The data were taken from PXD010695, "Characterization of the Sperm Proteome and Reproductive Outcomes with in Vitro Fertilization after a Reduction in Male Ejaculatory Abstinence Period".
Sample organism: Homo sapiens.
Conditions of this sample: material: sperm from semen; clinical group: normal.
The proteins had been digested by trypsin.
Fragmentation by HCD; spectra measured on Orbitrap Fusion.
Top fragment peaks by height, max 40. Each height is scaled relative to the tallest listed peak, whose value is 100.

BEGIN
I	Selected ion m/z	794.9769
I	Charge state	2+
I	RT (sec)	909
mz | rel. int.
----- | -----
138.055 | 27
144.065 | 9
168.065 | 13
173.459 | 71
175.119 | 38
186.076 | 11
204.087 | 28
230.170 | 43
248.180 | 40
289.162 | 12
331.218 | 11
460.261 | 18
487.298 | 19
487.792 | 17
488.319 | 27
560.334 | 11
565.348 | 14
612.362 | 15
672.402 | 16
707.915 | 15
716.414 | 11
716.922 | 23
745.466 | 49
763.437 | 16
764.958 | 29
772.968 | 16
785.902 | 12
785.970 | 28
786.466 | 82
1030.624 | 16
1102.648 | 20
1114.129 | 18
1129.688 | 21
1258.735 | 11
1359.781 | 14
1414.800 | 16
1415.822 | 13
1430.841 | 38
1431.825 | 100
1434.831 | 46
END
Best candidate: [TMT6plex]-TEVGK[TMT6plex]EVAAAR - confident, 99%
Mods: a TMT 6/10/11-plex tag on the N-terminus and a TMT 6/10/11-plex tag on K5
Elemental formula: C63[13C]8H123N17[15N]2O21
Monoisotopic mass: 1587.9350 Da
Precursor error: +2.7 ppm
Source protein: DCC-interacting protein 13-beta (APPL2, Q8NEU8)
Position in protein: 161-171
Matched peaks: 175.119 y1; 230.170 intact tag; 331.218 b1; 460.261 b2; 487.298 y5; 565.348 y9++; 672.402 b9++; 707.915 b10++; 785.970 prec-H2O++; 786.466 prec-NH3++; 1030.624 y8; 1102.648 b6; 1129.688 y9; 1258.735 y10